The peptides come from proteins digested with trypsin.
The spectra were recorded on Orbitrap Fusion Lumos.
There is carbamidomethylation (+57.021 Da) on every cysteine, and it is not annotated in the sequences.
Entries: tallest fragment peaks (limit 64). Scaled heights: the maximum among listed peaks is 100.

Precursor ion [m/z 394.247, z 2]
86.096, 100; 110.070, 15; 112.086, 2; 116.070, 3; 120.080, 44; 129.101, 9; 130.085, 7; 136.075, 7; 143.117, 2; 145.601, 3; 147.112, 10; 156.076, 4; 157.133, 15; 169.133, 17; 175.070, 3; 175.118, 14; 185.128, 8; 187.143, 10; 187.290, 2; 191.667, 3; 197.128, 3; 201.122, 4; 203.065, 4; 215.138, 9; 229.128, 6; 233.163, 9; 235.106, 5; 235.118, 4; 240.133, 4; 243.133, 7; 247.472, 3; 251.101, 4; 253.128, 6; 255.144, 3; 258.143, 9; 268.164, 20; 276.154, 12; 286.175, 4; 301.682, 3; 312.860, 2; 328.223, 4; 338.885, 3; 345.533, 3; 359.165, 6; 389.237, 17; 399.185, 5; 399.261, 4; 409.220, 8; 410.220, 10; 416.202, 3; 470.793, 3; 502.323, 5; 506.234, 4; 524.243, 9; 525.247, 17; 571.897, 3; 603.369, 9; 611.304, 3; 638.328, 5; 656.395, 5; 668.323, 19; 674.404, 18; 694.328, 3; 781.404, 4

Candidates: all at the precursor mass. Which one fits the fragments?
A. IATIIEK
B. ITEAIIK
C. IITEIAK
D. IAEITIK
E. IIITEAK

It's A: IATIIEK. b and y ions matched to peaks: 9 for A, 3 for B, 3 for C, 4 for D and 2 for E.

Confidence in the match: very strong
Identified fragments: 147.112 y1 +K, 276.154 y2 +E, 389.237 y3 +I, 502.323 y4 +I, 603.369 y5 +T, 674.404 y6 +A, 185.128 b2 +IA, 286.175 b3 +T, 399.261 b4 +I, 129.101 y1-H2O, 130.085 y1-NH3, 258.143 y2-H2O, 656.395 y6-H2O, 268.164 b3-H2O, 157.133 a2, 187.143 internal-TI-CO, 197.128 internal-TI-H2O, 215.138 internal-TI, 243.133 internal-IE, 328.223 internal-TII, 86.096 imm. L/I